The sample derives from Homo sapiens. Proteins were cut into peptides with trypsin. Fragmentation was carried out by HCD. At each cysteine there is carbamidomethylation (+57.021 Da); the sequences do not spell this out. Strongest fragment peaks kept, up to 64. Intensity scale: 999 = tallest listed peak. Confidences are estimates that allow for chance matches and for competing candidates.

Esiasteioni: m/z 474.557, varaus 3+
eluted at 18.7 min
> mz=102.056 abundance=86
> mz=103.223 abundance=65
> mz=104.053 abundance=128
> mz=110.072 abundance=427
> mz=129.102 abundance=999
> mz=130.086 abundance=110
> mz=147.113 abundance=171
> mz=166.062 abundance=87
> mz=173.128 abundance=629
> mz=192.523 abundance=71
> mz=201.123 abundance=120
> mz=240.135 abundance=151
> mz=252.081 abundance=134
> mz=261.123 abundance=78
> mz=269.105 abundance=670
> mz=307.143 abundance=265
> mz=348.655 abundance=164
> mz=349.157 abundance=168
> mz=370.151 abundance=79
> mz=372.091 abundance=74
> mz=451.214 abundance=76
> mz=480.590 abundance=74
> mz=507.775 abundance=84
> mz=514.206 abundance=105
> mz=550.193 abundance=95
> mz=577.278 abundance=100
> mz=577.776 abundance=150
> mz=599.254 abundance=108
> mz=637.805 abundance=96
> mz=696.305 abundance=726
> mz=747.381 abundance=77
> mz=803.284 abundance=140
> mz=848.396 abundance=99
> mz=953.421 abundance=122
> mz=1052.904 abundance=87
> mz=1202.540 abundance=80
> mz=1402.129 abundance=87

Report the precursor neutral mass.
1420.649 Da, which is the difference m/z − 1.00728 multiplied by 3.

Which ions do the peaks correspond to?
mz,ion
147.113,y1 +K
307.143,y2 +C
599.254,y4 +YE
696.305,y5 +P
348.655,y5++
953.421,y7 +EK
577.278,y9++ +TV
269.105,b2 +MH
370.151,b3 +T
129.102,y1-H2O
130.086,y1-NH3
451.214,b4-H2O
173.128,int TV-CO
201.123,int TV
261.123,int PY
550.193,int PYEC
102.056,imm. E
104.053,imm. M
110.072,imm. H

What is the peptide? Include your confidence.
MHTVEKPYECK (99%)

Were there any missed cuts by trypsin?
Missed cleavages: none.